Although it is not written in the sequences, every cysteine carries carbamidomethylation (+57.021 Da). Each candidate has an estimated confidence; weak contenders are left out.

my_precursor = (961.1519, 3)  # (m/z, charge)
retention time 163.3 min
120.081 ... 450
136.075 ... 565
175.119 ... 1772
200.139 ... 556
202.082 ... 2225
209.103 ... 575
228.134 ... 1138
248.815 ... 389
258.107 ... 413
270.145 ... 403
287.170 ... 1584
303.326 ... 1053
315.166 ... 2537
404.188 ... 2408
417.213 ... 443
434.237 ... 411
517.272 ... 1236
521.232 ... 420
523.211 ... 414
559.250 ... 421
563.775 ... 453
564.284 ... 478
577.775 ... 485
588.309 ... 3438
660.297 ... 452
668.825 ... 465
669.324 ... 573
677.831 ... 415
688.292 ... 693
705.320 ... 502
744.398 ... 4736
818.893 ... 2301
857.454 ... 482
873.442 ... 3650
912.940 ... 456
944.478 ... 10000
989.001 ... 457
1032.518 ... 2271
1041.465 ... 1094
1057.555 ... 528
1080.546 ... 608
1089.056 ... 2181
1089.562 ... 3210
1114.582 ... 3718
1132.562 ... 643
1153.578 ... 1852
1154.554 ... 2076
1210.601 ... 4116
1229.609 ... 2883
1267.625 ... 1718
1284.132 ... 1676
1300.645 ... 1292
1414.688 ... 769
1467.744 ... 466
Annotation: nothing assigned
Putative peptide: unassigned
Measured neutral mass: 2880.434 Da

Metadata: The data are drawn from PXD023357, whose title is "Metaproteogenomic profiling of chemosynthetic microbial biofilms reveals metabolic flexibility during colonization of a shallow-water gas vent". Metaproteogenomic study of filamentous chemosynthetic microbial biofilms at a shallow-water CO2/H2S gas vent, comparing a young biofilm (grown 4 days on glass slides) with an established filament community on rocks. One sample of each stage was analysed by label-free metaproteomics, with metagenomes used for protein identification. The sample: organism: microbial mat metagenome (Epsilon- and Gammaproteobacteria); material: filamentous microbial biofilm; setting: shallow-water marine gas vent, about 3 m depth; extract: total protein, Laemmli buffer and urea, in-gel trypsin digest; method: label-free nanoLC-MS/MS, C18, Q Exactive HF, data-dependent acquisition. Digestion was done with trypsin.